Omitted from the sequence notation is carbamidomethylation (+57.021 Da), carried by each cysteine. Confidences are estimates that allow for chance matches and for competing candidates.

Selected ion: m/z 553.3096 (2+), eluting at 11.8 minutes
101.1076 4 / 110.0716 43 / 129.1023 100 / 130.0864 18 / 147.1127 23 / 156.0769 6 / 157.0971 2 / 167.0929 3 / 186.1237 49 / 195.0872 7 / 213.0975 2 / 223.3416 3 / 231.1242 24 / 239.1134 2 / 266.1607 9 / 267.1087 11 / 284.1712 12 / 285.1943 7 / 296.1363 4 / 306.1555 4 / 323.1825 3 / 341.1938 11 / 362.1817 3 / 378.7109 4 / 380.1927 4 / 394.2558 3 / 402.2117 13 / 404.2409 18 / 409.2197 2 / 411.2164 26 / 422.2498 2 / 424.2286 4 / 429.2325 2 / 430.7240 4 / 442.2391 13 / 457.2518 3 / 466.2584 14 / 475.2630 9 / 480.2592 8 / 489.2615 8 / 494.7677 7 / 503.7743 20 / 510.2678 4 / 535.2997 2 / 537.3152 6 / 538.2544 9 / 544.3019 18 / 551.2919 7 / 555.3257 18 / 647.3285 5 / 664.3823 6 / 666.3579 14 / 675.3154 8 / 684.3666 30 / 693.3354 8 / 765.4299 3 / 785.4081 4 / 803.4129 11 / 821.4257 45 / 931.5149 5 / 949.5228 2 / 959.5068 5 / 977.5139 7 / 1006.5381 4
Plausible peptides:
1) VGKHELTGHK: high
Molecular formula: C48H80N16O14
Monoisotopic mass: 1104.6040 Da
Precursor error: +0.6 ppm
Bonds covered: 9 of 9
From protein: 5'-AMP-activated protein kinase catalytic subunit alpha-1 (PRKAA1, Q13131)
Location: 43-52
Taxon: Homo sapiens
Neutral mass: 1104.605 Da
Stretches of unproven order: none
Interpreted peaks:
ion	m/z
a2	129.10
internal GK	186.12
y7	821.43
imm. H	110.07
y6	684.37
y7 2+	411.22
y1	147.11
y9 2+	503.77
b4-H2O	404.24
y1-NH3	130.09
y5	555.33
parent-H2O 2+	544.30
y8-H2O 2+	466.26
y6-H2O	666.36
y7-H2O 2+	402.21
y4	442.24
y2	284.17
y3	341.19
internal HE	267.11
y7-H2O	803.41
y8 2+	475.26
y2-H2O	266.16
b9 2+	480.26
y9-H2O 2+	494.77
internal GH	195.09
b3	285.19
b5	551.29
y5-H2O	537.32
b6	664.38
y8-H2O	931.51
b9	959.51
y9	1006.54
internal HEL	380.19
imm. K	101.11
y4-H2O	424.23
internal TGH	296.14
internal HEL-H2O	362.18
a4	394.26
y3-H2O	323.18
internal GH-CO	167.09
b7	765.43
y8	949.52
b2	157.10
internal LTGH	409.22
internal HE-CO	239.11
b4	422.25

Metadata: Sample organism: Homo sapiens. Conditions of this sample: material: liver tissue; method: LC-MS/MS, Q Exactive HF. Proteolysis was carried out with trypsin. The method of fragmentation was HCD.